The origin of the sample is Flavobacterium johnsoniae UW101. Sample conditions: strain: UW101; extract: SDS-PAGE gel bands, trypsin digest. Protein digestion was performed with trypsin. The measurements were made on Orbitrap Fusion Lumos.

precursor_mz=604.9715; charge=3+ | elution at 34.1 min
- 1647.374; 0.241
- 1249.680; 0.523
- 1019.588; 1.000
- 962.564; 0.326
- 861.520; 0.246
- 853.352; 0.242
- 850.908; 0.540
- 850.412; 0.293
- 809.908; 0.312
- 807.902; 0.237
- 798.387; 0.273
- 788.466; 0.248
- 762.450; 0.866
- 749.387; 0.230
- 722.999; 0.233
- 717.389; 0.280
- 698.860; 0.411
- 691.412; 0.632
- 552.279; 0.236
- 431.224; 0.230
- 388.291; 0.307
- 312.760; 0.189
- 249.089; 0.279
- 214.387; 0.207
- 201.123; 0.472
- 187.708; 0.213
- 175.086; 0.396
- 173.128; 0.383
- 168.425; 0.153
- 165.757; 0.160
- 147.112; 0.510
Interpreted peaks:
y1+ +K 147.11
y3+ +LK 388.29
y5+ +TW[Oxidation] 691.41
y6+ +A 762.45
y7+ +V 861.52
y8+ +T 962.56
y9+ +G 1019.59
y11+ +TE 1249.68
y12++ +M[Oxidation] 698.86
y13++ +T 749.39
y15++ +SD 850.41
b2+ +LS 201.12
y13-CH4SO++ 717.39
y14-NH3++ 798.39
a2+ 173.13
int. TM[Oxidation] 249.09
y15++ 13C 850.91
Sequence: LSDTM[Oxidation]TEGTVATW[Oxidation]LKK - moderate, 75%; else something else - very weak, 25%
Measured neutral mass: 1811.893 Da